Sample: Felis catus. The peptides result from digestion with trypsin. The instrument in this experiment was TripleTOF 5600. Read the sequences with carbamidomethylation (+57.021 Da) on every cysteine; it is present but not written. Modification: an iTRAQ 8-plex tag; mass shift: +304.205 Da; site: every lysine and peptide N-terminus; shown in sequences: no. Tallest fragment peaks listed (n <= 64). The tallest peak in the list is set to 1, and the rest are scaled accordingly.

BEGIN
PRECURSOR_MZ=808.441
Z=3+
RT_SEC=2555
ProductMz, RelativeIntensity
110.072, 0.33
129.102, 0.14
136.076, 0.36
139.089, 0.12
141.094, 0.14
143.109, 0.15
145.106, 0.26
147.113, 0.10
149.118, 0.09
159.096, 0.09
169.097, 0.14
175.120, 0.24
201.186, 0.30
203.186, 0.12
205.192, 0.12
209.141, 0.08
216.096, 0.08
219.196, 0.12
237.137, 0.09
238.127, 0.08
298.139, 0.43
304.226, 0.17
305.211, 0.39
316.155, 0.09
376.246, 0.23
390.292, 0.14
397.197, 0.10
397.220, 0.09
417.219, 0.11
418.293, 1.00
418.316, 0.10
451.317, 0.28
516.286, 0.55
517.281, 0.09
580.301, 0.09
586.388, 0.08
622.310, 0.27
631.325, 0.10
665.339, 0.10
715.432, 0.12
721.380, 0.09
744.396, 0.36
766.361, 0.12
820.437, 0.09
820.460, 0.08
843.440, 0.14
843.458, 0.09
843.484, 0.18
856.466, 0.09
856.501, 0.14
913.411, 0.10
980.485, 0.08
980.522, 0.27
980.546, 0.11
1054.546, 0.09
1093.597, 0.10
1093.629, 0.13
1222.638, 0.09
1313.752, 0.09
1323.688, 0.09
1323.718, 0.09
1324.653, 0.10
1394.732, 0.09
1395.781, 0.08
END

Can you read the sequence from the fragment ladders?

With a charge of 3+, the precursor at m/z 808.441 amounts to 2422.301 Da as a neutral molecule.

From the C-terminus, the y series, with water plus one proton (19.018) as its origin:
y1 175.120: +156.102 = R
y? 417.219: +242.099 = a gap that could be N + Q
y? 516.286: +99.067 = V
y? 631.325: +115.039 = D
y? 744.396: +113.071 = L/I
y? 843.458: +99.062 = V
y? 980.522: +137.064 = H
y? 1093.597: +113.075 = L/I
y? 1222.638: +129.041 = E
y? 1323.688: +101.050 = T
y? 1394.732: +71.044 = A
End of the y ladder to MH+: 1028.58 = a stretch of undetermined residues

b series, read from the N-terminus, beginning at a proton (1.007):
b1 418.293: +417.286 = L/I with the terminal +304.21
b3 586.388: +168.095 = a gap that could be A + P
b4 715.432: +129.044 = E

Given the precursor mass, the b ion at 715.432 and the y ion at 1394.732 break bonds that are 314.15 apart: a gap that could be Q + W

Result: L[168.095]E[314.15]ATELHVLDV[242.099]R, incomplete where a mass is shown. L is written for L/I.

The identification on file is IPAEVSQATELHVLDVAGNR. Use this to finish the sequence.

PA weighs 168.090, for the gap of 168.095.
VSQ weighs 314.159, for the gap of 314.15.
AGN weighs 242.102, for the gap of 242.099.
The whole peptide comes to 2422.312 Da, against 2422.301 measured.

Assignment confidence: firm
Ions assigned: {"immonium H": 110.072, "y1": 175.120, "internal-PAE": 298.139, "cleaved tag": 305.211, "y4": 417.219, "b1": 418.293, "y5": 516.286, "b3": 586.388, "y6": 631.325, "b4": 715.432, "y7": 744.396, "y8": 843.458, "y9": 980.522, "y10": 1093.597, "y11": 1222.638, "y12": 1323.688, "y13": 1394.732}